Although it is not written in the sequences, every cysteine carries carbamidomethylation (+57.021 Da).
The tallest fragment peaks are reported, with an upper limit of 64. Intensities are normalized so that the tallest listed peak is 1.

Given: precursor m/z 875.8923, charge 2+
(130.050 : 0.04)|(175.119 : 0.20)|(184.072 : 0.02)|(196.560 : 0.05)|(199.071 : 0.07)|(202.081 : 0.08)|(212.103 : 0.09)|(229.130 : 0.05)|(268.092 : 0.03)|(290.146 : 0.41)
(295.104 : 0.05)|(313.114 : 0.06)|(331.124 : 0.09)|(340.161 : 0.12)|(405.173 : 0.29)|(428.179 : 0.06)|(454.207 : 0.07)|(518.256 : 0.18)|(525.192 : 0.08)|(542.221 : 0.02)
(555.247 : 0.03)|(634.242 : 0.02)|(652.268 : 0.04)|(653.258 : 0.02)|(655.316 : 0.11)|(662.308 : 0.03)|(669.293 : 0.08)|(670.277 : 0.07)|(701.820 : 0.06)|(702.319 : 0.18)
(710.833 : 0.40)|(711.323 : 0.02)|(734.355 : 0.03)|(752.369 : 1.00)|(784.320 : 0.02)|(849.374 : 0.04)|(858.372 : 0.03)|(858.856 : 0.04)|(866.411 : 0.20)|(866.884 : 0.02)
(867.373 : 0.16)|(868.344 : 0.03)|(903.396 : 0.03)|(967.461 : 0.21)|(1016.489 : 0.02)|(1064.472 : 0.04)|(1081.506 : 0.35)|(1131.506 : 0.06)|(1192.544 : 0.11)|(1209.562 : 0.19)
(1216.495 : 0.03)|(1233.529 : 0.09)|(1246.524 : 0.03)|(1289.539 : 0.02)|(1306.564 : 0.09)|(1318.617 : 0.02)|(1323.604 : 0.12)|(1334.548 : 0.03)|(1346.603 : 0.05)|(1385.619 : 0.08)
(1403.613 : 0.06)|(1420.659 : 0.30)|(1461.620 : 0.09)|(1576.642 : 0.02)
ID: [+42.0106]-SSNPNQNTNPHIDDR (prob. 0.99)
Elemental formula: C69H107N25O29; Theoretical neutral mass: 1749.7667 Da; Bonds covered: 13 of 14; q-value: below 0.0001; From protein: Uncharacterized protein (SMACR_03041, A0A8S8ZVW5); Protein positions: 2-16; Protein's organism: Sordaria macrospora
Ion assignments: 175.12 [y1], 290.15 [y2], 405.17 [y3], 518.26 [y4], 655.32 [y5], 752.37 [y6], 866.41 [y7], 967.46 [y8], 1081.51 [y9], 1209.56 [y10], 1323.60 [y11], 662.31 [y11^2], 1420.66 [y12], 710.83 [y12^2], 130.05 [b1], 331.12 [b3], 428.18 [b4], 542.22 [b5], 670.28 [b6], 784.32 [b7], 1233.53 [b11], 1346.60 [b12], 734.36 [y6-18], 1064.47 [y9-17], 1192.54 [y10-17], 701.82 [y12-18^2], 702.32 [y12-17^2], 199.07 [b2-18], 313.11 [b3-18], 525.19 [b5-17], 652.27 [b6-18], 653.26 [b6-17], 868.34 [b8-17], 1216.50 [b11-17], 1318.62 [a12], 866.88 [precursor-18^2], 867.37 [precursor-17^2], 184.07 [int. SN-18], 202.08 [int. SN], 212.10 [int. NP], 340.16 [int. PNQ], 454.21 [int. NPNQ], 669.29 [int. PNQNTN]

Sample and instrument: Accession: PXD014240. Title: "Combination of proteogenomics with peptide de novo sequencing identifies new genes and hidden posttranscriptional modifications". The origin of the sample is Sordaria macrospora. Sample conditions: strain: R19027 (wild type); genotype: wild type; genome: PRJNA391581; material: mycelium; time: 7 days; medium: BMM liquid medium; method: trypsin digestion, pH 8. Protein digestion was performed with trypsin.